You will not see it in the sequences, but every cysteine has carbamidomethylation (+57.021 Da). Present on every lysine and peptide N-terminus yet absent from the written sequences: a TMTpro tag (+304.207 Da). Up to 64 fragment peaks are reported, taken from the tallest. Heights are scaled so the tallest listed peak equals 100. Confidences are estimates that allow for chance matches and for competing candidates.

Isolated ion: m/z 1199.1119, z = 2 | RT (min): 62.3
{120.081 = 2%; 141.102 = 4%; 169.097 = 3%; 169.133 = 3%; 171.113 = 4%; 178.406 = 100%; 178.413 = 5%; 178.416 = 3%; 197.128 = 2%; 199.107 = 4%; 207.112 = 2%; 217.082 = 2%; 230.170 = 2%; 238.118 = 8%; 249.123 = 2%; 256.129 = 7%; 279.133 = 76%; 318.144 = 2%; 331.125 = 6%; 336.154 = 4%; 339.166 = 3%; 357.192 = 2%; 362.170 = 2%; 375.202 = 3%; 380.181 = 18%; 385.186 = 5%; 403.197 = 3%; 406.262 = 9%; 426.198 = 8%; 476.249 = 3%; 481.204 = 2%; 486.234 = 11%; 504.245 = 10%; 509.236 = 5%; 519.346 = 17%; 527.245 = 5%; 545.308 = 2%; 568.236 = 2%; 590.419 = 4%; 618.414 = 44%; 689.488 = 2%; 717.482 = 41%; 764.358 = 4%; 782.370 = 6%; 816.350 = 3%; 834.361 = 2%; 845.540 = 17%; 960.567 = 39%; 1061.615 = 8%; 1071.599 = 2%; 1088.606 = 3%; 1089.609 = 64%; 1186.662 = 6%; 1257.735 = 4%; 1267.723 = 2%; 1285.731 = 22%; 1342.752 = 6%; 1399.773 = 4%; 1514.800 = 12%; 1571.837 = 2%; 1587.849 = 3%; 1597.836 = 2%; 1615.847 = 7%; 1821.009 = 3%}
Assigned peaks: imm. F at 120.081; int. PA-CO at 141.102; int. PA at 169.097; int. PV-CO at 169.133; int. TP-CO at 171.113; int. PV at 197.128; int. TP at 199.107; int. DT at 217.082; int. PAS-H2O at 238.118; int. FT at 249.123; int. PAS at 256.129; y2 at 279.133; int. SFT-H2O at 318.144; int. GGDT at 331.125; int. SFT at 336.154; y3-H2O at 362.170; y3 at 380.181; int. PASF at 403.197; b1 at 406.262; int. PVGGD at 426.198; int. PASFT at 504.245; y4-H2O at 509.236; b2 at 519.346; y4 at 527.245; a3 at 590.419; b3 at 618.414; a4 at 689.488; b4 at 717.482; y7-H2O at 764.358; y7 at 782.370; b5 at 845.540; b6 at 960.567; a7 at 1061.615; b7-H2O at 1071.599; b7 at 1089.609; b8 at 1186.662; a9 at 1257.735; b9-H2O at 1267.723; b9 at 1285.731; b10 at 1342.752; b11 at 1399.773; b12 at 1514.800; a13 at 1587.849; b13-H2O at 1597.836; b13 at 1615.847
Peptide candidates:
- TLVVQDEPVGGDTPASFTPY, probability 99%
PTMs: only the fixed ones | Molecular formula: C102[13C]7H166N22[15N]2O36 | Monoisotopic mass: 2396.2072 Da | Explained intensity: 76% | Cleavages seen: 16 of 19 | Taxon: Homo sapiens | Measured neutral mass: 2396.209 Da

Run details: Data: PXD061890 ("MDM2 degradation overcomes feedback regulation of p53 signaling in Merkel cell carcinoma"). The sample derives from Homo sapiens. Protein cleavage by trypsin. Fragmentation: HCD; instrument: Orbitrap Fusion Lumos.